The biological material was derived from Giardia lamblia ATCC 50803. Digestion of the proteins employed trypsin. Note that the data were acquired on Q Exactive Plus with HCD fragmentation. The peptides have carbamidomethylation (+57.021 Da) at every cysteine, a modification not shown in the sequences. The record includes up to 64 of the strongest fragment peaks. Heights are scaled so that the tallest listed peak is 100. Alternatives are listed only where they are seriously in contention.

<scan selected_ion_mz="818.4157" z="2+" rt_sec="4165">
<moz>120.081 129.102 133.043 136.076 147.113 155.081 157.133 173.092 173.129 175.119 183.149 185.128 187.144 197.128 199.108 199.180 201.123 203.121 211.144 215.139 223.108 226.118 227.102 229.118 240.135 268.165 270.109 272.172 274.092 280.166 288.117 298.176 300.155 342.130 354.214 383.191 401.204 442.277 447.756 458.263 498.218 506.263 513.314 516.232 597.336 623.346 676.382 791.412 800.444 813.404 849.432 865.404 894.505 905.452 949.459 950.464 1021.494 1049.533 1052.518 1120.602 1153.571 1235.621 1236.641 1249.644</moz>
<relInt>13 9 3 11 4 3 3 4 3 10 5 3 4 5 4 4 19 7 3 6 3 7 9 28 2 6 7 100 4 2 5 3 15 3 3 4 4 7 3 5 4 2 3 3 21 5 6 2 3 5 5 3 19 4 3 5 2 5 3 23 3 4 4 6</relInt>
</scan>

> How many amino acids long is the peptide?
Number of residues: 15.

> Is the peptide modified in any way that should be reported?
No, nothing to report.

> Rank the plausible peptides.
1) DLATDPEPTVPLDPR 0.99

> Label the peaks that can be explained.
mz,ion
155.081,int AT-H2O
157.133,int LA-CO
173.092,int AT
175.119,y1
183.149,int PL-CO
185.128,int LA
197.128,int VP
199.108,int PT
201.123,a2
211.144,int PL
227.102,int PE
229.118,b2
270.109,int ATD-H2O
272.172,y2
280.166,int PTV-H2O
288.117,int ATD
298.176,int PTV
300.155,b3
342.130,int DPE
383.191,b4-H2O
401.204,b4
447.756,y8²⁺
498.218,b5-H2O
516.232,b5
597.336,y5
894.505,y8
1120.602,y10
1235.621,y11

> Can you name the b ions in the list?
b2, b3, b4 and b5.

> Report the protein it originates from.
Phosphorylase B kinase gamma catalytic chain (GL50803_0095563, A8B374, Giardia intestinalis), residues 1189 to 1203.